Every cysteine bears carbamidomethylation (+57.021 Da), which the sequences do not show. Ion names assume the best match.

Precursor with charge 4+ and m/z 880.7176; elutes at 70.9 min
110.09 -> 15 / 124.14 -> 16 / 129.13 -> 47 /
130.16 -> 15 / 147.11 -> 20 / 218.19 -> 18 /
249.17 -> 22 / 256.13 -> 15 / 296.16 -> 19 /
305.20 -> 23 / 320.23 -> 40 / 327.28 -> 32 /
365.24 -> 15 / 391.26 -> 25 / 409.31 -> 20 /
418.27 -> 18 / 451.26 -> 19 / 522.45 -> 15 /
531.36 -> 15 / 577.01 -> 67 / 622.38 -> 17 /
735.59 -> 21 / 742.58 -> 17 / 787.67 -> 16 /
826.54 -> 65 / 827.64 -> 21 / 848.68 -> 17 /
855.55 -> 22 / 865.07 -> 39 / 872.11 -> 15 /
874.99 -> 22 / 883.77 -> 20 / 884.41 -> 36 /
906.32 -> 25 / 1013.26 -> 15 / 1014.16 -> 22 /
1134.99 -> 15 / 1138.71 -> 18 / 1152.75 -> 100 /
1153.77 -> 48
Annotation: 147.11 = y1 +K | 218.19 = y2 +A | 305.20 = y3 +S | 418.27 = y4 +L | 531.36 = y5 +I | 365.24 = y7^2 +VV | 826.54 = y8 +P | 1152.75 = y11 +PTK | 577.01 = y11^2 | 906.32 = y17^2 | 1013.26 = y19^2 +DV | 787.67 = y22^3 +PTH | 320.23 = b3 +GM(ox)D | 855.55 = b16^2 | 884.41 = b17^2 +G | 1014.16 = b19^2 +PY | 1134.99 = b21^2 +QN | 129.13 = y1-18 | 874.99 = b17-18^2 | 110.09 = imm(H) | 827.64 = y8+i | 1153.77 = y11+i
Proposed peptide: GM(ox)DVADKISQVPTHDVGPYQNVPTKPVVILSAK, 0.99
Formula: C156H255N41O49S | Calculated monoisotopic mass: 3518.8443 Da | Precursor error: -0.9 ppm | Share of listed intensity explained: 65% | Cleavages seen: 15 of 32 | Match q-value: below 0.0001 | Observed mass: 3518.841 Da | Order not shown by the fragments: G1-D3, V4-V11, P12-H14, D15-V16, P18-Y19, Q20-N21, P23-K25

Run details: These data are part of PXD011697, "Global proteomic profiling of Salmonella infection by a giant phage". Species of origin: Salmonella phage SPN3US. Sample details: material: cells; medium: M9CA medium with glucose. Peptides were generated by digestion with trypsin. Instrument = Orbitrap Fusion Lumos. Fragments were measured at unit resolution, so match them within 0.5 m/z.